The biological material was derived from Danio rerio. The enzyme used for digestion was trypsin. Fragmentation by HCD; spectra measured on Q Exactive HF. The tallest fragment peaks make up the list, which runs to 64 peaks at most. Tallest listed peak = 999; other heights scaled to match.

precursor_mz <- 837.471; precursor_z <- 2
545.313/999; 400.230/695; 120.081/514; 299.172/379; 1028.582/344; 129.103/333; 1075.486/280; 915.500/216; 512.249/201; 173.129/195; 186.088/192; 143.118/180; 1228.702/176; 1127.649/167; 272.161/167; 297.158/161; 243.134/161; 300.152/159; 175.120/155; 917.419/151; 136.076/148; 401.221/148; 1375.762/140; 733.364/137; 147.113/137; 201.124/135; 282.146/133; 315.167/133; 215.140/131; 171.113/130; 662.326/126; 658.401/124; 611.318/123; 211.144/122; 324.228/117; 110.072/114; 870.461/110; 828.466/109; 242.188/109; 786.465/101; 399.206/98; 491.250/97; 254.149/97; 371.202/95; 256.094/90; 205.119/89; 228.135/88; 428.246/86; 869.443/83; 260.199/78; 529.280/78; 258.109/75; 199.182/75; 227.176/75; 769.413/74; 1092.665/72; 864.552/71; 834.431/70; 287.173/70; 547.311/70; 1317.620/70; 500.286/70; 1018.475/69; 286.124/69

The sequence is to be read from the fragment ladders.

The neutral mass is 1672.927 Da for the 2+ precursor at m/z 837.471.

y ions read from the C-terminal end; the starting point is water plus a proton (19.018):
y1 147.113: +128.095 = K
y2 260.199: +113.086 = L/I
y ion 545.313: +285.114 = an unassigned stretch
y ion 658.401: +113.088 = L/I
y ion 786.465: +128.064 = Q
y ion 915.500: +129.035 = E
y ion 1028.582: +113.082 = L/I
y ion 1127.649: +99.067 = V
y ion 1228.702: +101.053 = T
y ion 1375.762: +147.060 = F
MH+ minus the last y ion: 298.17 = an unassigned stretch

b series (read from the N-terminus; start 1.007, a proton):
b2 186.088: +185.081 = possibly A + N, or G + Q (order not shown)
b3 299.172: +113.084 = L/I

Together the steps give [gap 185.081]LFTVLEQL[gap 285.114]LK, with each open stretch written as its mass. I and L are not distinguished.

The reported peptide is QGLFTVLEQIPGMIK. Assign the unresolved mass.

Gap 185.081 -> QG (185.080)
Gap 285.114 -> PGM (285.115)
Peptide mass: 1672.922 Da (calculated).

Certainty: confident, 99%
Marked peaks:
147.113	y1 +K
260.199	y2 +I
545.313	y5 +PGM
658.401	y6 +I
786.465	y7 +Q
915.500	y8 +E
1028.582	y9 +L
1127.649	y10 +V
1228.702	y11 +T
1375.762	y12 +F
186.088	b2 +QG
299.172	b3 +L
129.103	y1-18
242.188	y2-18
282.146	b3-17
529.280	b5-18
828.466	p-18^2+
286.124	int(PGM)
399.206	int(IPGM)
120.081	F immonium